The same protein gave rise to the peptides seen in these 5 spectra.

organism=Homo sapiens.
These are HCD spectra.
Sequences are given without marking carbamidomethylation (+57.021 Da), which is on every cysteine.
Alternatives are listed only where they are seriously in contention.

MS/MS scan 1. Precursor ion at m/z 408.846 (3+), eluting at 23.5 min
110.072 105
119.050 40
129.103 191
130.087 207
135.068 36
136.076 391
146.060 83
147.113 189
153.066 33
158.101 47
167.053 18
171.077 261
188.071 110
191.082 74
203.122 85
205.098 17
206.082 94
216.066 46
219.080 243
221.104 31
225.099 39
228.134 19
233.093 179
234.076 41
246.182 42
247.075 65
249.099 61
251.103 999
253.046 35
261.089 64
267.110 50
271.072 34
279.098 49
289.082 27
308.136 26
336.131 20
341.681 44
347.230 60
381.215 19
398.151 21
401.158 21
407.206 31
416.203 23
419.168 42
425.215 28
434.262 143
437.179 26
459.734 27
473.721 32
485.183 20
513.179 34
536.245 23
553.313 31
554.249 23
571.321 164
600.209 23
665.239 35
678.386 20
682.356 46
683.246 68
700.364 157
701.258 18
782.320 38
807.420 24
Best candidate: DYDMEHSTVK (prob. 0.99)
Annotation: a2+ (251.103); imm. Y (136.076); int DM-CO (219.080); y1-NH3+ (130.087); y1-H2O+ (129.103); y1+ (147.113); y5+ (571.321); y6+ (700.364); y4+ (434.262); imm. H (110.072); int DM (247.075); b2-H2O+ (261.089); int EH-H2O (249.099); y3+ (347.230); int EH (267.110); b2+ (279.098); y6-H2O+ (682.356); y6-H2O++ (341.681); y2+ (246.182); int HS (225.099); int DMEH (513.179); y8++ (473.721); y5-H2O+ (553.313); int HSTV (425.215); y7++ (416.203); int MEH (398.151); int MEHS (485.183)

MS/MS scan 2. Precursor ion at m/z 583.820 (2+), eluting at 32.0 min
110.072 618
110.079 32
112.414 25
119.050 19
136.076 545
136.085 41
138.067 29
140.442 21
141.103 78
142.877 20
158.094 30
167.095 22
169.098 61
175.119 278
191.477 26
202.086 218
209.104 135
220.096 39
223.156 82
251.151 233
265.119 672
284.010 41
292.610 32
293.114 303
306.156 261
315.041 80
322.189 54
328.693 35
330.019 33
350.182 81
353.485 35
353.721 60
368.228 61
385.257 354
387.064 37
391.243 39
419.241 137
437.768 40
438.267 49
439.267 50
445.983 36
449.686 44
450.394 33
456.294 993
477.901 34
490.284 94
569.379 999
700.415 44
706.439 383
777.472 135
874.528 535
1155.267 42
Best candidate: YEPAHLAPLR (prob. 0.99)
Annotation: y5+ (569.379); y4+ (456.294); a2+ (265.119); imm. H (110.072); imm. Y (136.076); y8+ (874.528); y6+ (706.439); y3+ (385.257); b2+ (293.114); y1+ (175.119); int PAH (306.156); int HL (251.151); int PAHL (419.241); int AH (209.104); y7+ (777.472); int HL-CO (223.156); int PA-CO (141.103); int PA (169.098); y3-NH3+ (368.228); y6++ (353.721); int AHL (322.189); y4-NH3+ (439.267); y8++ (437.768); y1-NH3+ (158.094)

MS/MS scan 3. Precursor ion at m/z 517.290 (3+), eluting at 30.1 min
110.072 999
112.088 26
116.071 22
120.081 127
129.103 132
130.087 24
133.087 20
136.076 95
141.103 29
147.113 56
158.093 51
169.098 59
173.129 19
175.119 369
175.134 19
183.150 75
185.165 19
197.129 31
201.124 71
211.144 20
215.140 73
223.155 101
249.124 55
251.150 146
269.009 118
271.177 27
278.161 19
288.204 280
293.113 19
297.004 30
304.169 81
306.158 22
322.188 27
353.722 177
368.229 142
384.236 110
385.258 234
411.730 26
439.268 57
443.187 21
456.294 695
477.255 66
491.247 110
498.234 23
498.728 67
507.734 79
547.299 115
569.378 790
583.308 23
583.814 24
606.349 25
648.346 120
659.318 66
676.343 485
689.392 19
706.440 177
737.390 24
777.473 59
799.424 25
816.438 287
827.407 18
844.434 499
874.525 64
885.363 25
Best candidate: RVQYEPAHLAPLR (prob. 0.99)
Annotation: imm. H (110.072); y5+ (569.378); y4+ (456.294); b7+ (844.434); b5+ (676.343); y1+ (175.119); a7+ (816.438); y2+ (288.204); y3+ (385.258); y6+ (706.440); y6++ (353.722); int HL (251.150); y3-NH3+ (368.229); a5+ (648.346); b4+ (547.299); b3+ (384.236); b8++ (491.247); int HL-CO (223.155); imm. Y (136.076); int PL-CO (183.150); b5-NH3+ (659.318); y8+ (874.525); y7+ (777.473); int PA (169.098); y4-NH3+ (439.268); y1-NH3+ (158.093); int PA-CO (141.103); int AHL (322.188); y2-NH3+ (271.177); imm. R-NH3 (112.088); b10++ iso1 (583.814); b10++ (583.308); int PAH (306.158); int PL (211.144); int YE (293.113); b7-NH3+ (827.407)

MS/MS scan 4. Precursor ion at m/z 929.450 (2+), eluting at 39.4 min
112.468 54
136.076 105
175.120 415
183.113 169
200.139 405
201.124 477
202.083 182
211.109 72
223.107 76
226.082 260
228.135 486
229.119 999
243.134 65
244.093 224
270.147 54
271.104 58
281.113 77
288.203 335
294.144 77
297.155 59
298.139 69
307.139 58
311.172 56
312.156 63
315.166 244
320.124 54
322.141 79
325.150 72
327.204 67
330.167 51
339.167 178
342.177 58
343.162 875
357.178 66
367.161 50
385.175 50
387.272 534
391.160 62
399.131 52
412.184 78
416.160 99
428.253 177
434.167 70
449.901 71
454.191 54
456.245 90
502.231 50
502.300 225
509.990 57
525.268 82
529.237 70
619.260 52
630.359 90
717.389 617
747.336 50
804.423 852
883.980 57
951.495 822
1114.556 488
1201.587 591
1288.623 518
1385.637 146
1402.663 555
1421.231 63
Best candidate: VENLNSSYFSSQDVLR (prob. 0.99)
Annotation: b2+ (229.119); b3+ (343.162); y7+ (804.423); y8+ (951.495); y6+ (717.389); y10+ (1201.587); y12+ (1402.663); y3+ (387.272); y11+ (1288.623); y9+ (1114.556); int NL (228.135); a2+ (201.124); y1+ (175.120); int NL-CO (200.139); y2+ (288.203); int EN-H2O (226.082); a3+ (315.166); y4+ (502.300); int EN (244.093); int NS (202.083); int ENL-H2O (339.167); a4+ (428.253); y12-NH3+ (1385.637); imm. Y (136.076); y5+ (630.359); b4+ (456.245); int FSS (322.141); b3-H2O+ (325.150); b2-H2O+ (211.109); int ENL (357.178); int NLN (342.177)

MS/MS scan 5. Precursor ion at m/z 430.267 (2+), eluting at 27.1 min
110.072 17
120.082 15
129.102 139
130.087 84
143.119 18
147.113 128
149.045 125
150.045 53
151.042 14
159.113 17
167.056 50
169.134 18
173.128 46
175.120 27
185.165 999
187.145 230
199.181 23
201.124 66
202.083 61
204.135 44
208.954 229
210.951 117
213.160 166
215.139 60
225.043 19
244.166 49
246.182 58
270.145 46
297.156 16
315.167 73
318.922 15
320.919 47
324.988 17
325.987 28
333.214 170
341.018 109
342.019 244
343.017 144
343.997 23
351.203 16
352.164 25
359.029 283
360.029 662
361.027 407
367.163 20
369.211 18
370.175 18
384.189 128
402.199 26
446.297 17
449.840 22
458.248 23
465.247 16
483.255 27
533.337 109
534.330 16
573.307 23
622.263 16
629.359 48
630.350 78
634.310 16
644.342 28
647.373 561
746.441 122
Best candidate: LVNSLSVK (prob. 0.99)
Annotation: a2+ (185.165); y6+ (647.373); y3+ (333.214); b2+ (213.160); y1-H2O+ (129.102); y1+ (147.113); y7+ (746.441); y1-NH3+ (130.087); y6-NH3+ (630.350); int NSL (315.167); y4-NH3++ (215.139); y2+ (246.182); y6-H2O+ (629.359); int NSLS (402.199); y4+ (446.297); int NSL-H2O (297.156)

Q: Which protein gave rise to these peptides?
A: Zinc finger and BTB domain-containing protein 18 (ZBTB18, Q99592).

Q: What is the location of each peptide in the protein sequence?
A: VENLNSSYFSSQDVLR (251-266), DYDMEHSTVK (289-298), RVQYEPAHLAPLR (306-318), YEPAHLAPLR (309-318), LVNSLSVK (492-499).

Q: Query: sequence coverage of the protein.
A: Covered: 47 of 522 residues = 9%.